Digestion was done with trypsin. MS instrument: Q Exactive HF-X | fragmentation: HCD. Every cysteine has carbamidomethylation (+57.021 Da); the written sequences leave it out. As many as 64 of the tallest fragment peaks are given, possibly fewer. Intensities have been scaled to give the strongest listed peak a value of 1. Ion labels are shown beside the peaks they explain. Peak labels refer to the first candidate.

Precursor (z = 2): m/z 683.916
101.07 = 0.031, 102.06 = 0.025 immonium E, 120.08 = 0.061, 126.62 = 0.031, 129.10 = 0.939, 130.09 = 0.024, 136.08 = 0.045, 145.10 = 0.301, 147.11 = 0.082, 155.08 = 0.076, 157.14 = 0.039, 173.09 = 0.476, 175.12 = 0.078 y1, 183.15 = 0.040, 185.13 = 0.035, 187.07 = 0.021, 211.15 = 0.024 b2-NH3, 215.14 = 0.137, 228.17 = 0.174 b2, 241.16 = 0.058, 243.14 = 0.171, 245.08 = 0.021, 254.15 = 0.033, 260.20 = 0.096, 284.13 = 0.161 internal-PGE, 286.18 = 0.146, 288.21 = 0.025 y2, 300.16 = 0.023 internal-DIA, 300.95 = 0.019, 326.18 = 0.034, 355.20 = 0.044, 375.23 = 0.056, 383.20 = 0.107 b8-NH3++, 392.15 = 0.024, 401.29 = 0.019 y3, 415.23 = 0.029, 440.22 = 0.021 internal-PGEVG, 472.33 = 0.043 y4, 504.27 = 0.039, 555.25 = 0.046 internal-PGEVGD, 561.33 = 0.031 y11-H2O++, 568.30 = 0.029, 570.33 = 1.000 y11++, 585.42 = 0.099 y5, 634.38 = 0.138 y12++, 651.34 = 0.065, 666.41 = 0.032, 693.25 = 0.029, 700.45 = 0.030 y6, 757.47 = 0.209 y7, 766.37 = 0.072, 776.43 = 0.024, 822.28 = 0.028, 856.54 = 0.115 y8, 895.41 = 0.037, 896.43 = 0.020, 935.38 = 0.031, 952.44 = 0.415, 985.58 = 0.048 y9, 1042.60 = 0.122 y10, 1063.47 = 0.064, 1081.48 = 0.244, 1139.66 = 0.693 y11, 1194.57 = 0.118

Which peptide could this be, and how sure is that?
VKPGEVGDIAILR (0.99)
Likely co-fragmented peptide: TALEGEDFEDIK [z=2] - 147.11 = y1, 173.09 = b2, 260.20 = y2, 286.18 = b3, 375.23 = y3, 415.23 = b4, 504.27 = y4, 651.34 = y5, 766.37 = y6, 895.41 = y7, 952.44 = y8, 1081.48 = y9, 1194.57 = y10